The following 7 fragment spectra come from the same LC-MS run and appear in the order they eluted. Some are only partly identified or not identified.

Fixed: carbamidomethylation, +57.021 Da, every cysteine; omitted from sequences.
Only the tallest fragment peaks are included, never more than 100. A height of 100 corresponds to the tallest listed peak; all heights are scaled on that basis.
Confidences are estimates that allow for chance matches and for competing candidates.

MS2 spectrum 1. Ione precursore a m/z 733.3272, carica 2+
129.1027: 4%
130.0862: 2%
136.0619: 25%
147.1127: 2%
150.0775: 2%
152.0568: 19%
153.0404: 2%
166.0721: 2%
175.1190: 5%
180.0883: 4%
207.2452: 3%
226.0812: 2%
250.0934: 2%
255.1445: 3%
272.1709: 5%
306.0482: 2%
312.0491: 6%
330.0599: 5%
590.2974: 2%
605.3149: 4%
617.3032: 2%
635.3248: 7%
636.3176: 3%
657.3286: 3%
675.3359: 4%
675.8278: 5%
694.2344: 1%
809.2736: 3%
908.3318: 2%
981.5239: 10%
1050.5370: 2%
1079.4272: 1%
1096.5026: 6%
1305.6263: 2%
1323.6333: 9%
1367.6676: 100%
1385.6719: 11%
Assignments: y1 +R 175.1190 | y2 +P 272.1709 | y7 657.3286 | y10 +PAR 981.5239 | y2-NH3 255.1445 | y11-H3PO4 1050.5370 | y12-H3PO4^2+ 590.2974 | b12-H3PO4 1096.5026
Leading candidate: TSES[+79.9663]PARGPSGSPR
Match confidence: 85%
Backbone bonds with an ion: 4 of 13; Protein: Cytoplasmic dynein 1 light intermediate chain 2 (Dync1li2, Q6PDL0)

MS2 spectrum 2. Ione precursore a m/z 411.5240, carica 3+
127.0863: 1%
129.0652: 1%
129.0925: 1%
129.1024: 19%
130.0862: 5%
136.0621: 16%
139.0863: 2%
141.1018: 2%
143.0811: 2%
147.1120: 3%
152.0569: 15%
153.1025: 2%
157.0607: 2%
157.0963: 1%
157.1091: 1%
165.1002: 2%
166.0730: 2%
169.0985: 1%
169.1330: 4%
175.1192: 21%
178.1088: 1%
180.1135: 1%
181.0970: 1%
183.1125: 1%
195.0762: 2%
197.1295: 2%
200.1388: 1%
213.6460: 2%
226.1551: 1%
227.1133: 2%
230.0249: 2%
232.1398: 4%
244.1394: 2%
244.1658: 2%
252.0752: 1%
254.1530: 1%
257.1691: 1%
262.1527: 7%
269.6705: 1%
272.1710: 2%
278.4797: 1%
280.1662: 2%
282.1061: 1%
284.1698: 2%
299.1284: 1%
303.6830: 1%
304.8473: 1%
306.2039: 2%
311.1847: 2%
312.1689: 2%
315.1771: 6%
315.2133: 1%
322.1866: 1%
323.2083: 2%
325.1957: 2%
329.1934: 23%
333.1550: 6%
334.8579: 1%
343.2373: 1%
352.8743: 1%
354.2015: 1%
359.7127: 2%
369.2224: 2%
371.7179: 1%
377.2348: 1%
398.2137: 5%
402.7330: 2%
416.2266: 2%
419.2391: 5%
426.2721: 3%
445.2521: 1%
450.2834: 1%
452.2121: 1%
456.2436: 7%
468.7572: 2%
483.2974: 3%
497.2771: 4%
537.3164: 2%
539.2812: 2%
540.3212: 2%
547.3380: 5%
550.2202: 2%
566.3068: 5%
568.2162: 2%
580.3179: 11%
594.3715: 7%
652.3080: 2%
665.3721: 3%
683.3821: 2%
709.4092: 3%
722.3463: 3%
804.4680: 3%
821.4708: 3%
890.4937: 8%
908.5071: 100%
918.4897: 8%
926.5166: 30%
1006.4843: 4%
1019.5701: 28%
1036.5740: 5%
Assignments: y1 +R 175.1192 | y2 +G 232.1398 | y3 +P 329.1934 | y3^2+ 165.1002 | y1-H2O 157.1091 | y3-H2O 311.1847 | y3-NH3 312.1689 | y4-H3PO4 398.2137 | y5-H3PO4 497.2771 | y7-H3PO4 683.3821 | y9-H3PO4 1006.4843 | b5-H3PO4 540.3212
Leading candidate: KS[+79.9663]RVSVS[+79.9663]PGR
Match confidence: 60%
Other candidates: KSRVS[+79.9663]VS[+79.9663]PGR, 25%
The fragments leave the site open.
Protein: Serine/arginine repetitive matrix protein 1 (Srrm1, Q52KI8)

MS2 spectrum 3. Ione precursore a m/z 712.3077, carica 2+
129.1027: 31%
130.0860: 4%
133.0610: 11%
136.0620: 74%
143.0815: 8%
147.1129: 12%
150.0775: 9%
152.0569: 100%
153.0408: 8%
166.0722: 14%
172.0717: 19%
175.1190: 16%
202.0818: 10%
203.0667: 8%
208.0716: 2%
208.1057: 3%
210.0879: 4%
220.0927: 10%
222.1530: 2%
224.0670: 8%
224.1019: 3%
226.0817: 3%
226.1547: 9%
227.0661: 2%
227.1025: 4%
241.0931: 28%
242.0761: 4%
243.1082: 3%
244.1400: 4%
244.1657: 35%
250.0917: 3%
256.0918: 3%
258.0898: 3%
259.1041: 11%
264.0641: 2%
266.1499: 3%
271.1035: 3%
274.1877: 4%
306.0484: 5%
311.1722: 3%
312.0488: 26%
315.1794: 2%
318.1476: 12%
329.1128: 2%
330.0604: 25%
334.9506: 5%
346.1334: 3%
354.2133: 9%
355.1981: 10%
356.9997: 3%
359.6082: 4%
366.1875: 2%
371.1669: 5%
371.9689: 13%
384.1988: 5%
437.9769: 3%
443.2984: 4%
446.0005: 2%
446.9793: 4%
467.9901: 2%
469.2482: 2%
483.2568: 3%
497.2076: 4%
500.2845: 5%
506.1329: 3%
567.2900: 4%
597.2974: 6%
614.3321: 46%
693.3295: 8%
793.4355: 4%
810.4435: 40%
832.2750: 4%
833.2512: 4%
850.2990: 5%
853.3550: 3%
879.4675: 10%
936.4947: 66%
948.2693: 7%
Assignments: y1 +K 147.1129 | y2 +P 244.1657 | y4 +QQ 500.2845 | y5 +N 614.3321 | y7 +PV 810.4435 | b2 +NG 172.0717 | b3 +S 259.1041 | y1-H2O 129.1027 | y1-NH3 130.0860 | y2-H2O 226.1547 | y3-H2O 354.2133 | y3-NH3 355.1981 | y4-NH3 483.2568 | y5-NH3 597.2974 | y8-H3PO4 879.4675 | y9-H3PO4 936.4947 | b3-H2O 241.0931 | b3-NH3 242.0761 | int PVN 311.1722 | int NQQ 371.1669 | int PVNQQ 567.2900
Leading candidate: NGSMGS[+79.9663]PVNQQPK
Match confidence: 99%
Backbone bonds with an ion: 7 of 12; Protein: Protein FAM219A (Fam219a, Q9D772)

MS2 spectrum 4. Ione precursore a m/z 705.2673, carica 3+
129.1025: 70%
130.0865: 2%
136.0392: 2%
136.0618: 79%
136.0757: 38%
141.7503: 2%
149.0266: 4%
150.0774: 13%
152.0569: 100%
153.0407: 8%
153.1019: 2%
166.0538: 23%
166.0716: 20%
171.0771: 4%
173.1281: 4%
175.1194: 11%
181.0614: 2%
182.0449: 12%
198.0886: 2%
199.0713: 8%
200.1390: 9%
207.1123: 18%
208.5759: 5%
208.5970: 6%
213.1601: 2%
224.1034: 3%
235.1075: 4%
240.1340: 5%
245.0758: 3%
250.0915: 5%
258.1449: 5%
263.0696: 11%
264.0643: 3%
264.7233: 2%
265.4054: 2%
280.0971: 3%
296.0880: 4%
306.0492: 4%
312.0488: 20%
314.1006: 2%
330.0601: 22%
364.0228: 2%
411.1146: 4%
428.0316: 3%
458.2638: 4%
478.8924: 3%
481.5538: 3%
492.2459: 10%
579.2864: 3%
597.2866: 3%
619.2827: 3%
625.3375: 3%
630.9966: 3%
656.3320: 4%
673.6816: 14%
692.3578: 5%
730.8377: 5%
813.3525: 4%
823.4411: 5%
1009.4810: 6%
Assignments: y1 +M[+15.9949] 166.0538 | y2 +N 280.0971 | b2 +YA 235.1075 | b4 +KE 492.2459 | b5 +S 579.2864 | b6 +L 692.3578 | b10^2+ 597.2866 | y2-NH3 263.0696 | a2 207.1123 | Imm-Y 136.0757
Leading candidate: YAKESLKEEDES[+79.9663]DDDNM[+15.9949]
Match confidence: 90%
Backbone bonds with an ion: 7 of 16; Protein: Proteasome subunit alpha type-3 (Psma3, O70435)

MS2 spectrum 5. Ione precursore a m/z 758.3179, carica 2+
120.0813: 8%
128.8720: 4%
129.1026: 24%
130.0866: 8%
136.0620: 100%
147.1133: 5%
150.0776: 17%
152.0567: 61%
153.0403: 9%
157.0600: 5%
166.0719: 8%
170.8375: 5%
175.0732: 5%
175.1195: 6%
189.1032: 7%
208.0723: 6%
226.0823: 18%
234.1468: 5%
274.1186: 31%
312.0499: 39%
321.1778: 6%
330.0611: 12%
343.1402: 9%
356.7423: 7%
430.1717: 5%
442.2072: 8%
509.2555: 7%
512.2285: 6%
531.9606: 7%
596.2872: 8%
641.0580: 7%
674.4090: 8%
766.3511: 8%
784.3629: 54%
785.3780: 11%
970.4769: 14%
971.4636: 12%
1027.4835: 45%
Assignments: y1 +K 147.1133 | y2 +S 234.1468 | y3 +S 321.1778 | y5 +ST 509.2555 | y6 +S 596.2872 | y8 +ST 784.3629 | y10 +SV 970.4769 | y11 +G 1027.4835 | b2 +SS 175.0732 | y1-H2O 129.1026 | y1-NH3 130.0866 | y8-H2O 766.3511 | b2-H2O 157.0600 | Imm-F 120.0813
Leading candidate: SSS[+79.9663]FGSVSTSSTSSK
Match confidence: 45%
Other candidates: SS[+79.9663]SFGSVSTSSTSSK, 40%; S[+79.9663]SSFGSVSTSSTSSK, 15%
The fragments leave the site open.
Protein: Sorting nexin-16 (Snx16, Q8C080)

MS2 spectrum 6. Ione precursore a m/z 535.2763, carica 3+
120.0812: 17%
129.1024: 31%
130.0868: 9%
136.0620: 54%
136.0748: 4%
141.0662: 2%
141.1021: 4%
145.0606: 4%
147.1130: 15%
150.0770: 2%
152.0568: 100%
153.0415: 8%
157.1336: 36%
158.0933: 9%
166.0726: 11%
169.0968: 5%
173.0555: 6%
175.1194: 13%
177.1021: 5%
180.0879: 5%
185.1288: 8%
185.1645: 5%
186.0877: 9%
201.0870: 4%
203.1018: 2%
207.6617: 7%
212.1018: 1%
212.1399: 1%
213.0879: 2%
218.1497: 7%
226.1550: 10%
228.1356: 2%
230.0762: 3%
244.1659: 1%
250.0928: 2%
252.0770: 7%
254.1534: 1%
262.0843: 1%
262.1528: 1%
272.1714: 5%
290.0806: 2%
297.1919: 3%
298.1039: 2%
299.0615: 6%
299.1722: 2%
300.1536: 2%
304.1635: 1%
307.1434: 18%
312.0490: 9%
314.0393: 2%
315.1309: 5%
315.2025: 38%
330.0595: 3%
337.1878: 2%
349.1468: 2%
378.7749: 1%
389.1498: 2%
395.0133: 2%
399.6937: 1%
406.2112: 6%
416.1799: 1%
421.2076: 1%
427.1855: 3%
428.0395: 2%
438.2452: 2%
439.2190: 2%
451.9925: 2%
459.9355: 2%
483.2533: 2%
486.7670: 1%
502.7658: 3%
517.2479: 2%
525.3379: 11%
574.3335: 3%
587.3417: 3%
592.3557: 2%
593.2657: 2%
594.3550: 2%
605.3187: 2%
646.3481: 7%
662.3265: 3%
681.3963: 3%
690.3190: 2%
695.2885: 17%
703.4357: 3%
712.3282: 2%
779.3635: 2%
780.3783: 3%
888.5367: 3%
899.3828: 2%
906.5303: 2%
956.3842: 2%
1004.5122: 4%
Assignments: y1 +K 147.1130 | y2 +A 218.1497 | y3 +P 315.2025 | y5 +PL 525.3379 | y7 +SS[+79.9663] 779.3635 | y9 +PK 1004.5122 | y9^2+ 502.7658 | b2 +AL 185.1288 | b3 +N 299.1722 | y1-H2O 129.1024 | y1-NH3 130.0868 | y3-H2O 297.1919 | y6-H3PO4 594.3550 | y7-H3PO4 681.3963 | y9-H3PO4 906.5303 | a2 157.1336 | int NAE 315.1309 | int NAET 416.1799 | int PKSS[+79.9663]PL 690.3190
Leading candidate: ALNAETPKSS[+79.9663]PLPAK
Match confidence: 85%
Other candidates: ALNAETPKS[+79.9663]SPLPAK, 10%
The fragments leave the site open.
Backbone bonds with an ion: 8 of 14; Protein: 7SK snRNA methylphosphate capping enzyme (Mepce, Q8K3A9)

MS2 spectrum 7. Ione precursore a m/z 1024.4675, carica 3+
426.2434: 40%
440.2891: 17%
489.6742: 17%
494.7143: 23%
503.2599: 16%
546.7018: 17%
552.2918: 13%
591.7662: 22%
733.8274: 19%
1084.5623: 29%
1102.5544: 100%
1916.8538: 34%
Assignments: y4 426.2434 | y10^2+ 503.2599 | y11 +P 1102.5544 | y11-H2O 1084.5623
Leading candidate: IHPQSQPQEDTS[+79.9663]PESDIPPPPNSSPPGR
Match confidence: 30%
Other candidates: IHPQS[+79.9663]QPQEDTSPESDIPPPPNSSPPGR, 10%; IHPQSQPQEDTSPES[+79.9663]DIPPPPNSSPPGR, 5%; IHPQSQPQEDTSPESDIPPPPNSS[+79.9663]PPGR, 5%
The fragments leave the site open.

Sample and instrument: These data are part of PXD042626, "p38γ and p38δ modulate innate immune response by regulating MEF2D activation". Derived from Mus musculus. Proteins were cut into peptides with trypsin. MS/MS acquired on Q Exactive HF.